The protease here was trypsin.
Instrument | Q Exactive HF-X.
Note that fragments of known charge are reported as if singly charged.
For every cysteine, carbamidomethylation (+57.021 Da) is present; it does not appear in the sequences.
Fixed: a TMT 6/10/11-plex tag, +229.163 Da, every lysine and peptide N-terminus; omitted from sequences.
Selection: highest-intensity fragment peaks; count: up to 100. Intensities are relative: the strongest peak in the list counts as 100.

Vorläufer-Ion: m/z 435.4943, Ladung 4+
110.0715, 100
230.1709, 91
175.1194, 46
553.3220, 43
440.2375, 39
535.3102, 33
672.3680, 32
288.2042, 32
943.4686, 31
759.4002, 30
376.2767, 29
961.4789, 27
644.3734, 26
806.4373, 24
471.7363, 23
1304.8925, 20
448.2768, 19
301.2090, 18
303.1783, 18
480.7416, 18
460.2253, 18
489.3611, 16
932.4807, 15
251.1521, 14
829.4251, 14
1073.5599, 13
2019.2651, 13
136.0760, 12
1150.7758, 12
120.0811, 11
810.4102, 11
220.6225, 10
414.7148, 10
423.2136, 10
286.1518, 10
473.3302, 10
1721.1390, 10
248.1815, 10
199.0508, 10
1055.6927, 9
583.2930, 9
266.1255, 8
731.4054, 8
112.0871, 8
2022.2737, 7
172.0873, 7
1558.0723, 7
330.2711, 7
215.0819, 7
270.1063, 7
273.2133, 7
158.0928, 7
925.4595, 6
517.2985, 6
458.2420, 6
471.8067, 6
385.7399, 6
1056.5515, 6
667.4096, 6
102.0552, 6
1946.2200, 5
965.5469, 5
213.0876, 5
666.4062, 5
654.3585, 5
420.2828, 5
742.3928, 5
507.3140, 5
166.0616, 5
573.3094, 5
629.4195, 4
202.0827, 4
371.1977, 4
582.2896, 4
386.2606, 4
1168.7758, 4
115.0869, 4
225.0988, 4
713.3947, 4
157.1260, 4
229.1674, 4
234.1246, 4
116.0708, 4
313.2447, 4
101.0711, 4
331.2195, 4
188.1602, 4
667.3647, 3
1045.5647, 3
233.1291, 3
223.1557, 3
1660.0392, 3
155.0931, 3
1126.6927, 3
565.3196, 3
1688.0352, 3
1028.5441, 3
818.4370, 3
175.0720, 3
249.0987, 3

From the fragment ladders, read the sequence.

The precursor appears at m/z 435.4943 with charge 4+; its neutral mass is 1737.948 Da.

y ladder, starting at 19.018 for water plus a proton, read from the C-terminus:
y1 175.1194: +156.1016 = R
y2 303.1783: +128.0589 = Q
y3 440.2375: +137.0592 = H
y4 553.3220: +113.0845 = L/I
y5 666.4062: +113.0842 = L/I
Taking the last y ion from MH+ leaves 1072.55 = a stretch that the mass alone does not identify

b ions: N-terminus first, starting mass one proton (1.007):
b1 301.2090: +300.2017 = A with the terminal +229.16
b2 448.2768: +147.0678 = F
b3 535.3102: +87.0334 = S
b4 672.3680: +137.0578 = H
b5 759.4002: +87.0322 = S
b(n) 1073.5599: +314.1597 = a stretch that the mass alone does not identify

These singly charged ions give only part of the sequence: AFSHS[314.1597]LLHQR. Mass does not tell L from I, so L stands for either.

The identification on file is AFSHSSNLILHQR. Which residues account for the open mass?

SNL accounts for the 314.1597 gap (calc. 314.159).
The whole peptide comes to 1737.948 Da, against 1737.948 measured.

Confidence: 0.99
Peak labels:
  101.0711 immonium Q
  110.0715 immonium H
  112.0871 immonium R-NH3
  120.0811 immonium F
  158.0928 y1-NH3
  175.0720 internal SS
  175.1194 y1
  202.0827 internal SN
  220.6225 y3(2+)
  223.1557 internal LH-CO
  225.0988 internal SH
  230.1709 intact tag
  251.1521 internal LH
  266.1255 internal HQ
  273.2133 a1
  286.1518 y2-NH3
  301.2090 b1
  303.1783 y2
  371.1977 b5-H2O(2+)
  414.7148 b6-H2O(2+)
  420.2828 a2
  423.2136 y3-NH3
  440.2375 y3
  448.2768 b2
  471.7363 b7-H2O(2+)
  480.7416 b7(2+)
  507.3140 a3
  517.2985 b3-H2O
  535.3102 b3
  553.3220 y4
  644.3734 a4
  654.3585 b4-H2O
  666.4062 y5
  672.3680 b4
  731.4054 a5
  759.4002 b5
  1045.5647 a8
  1073.5599 b8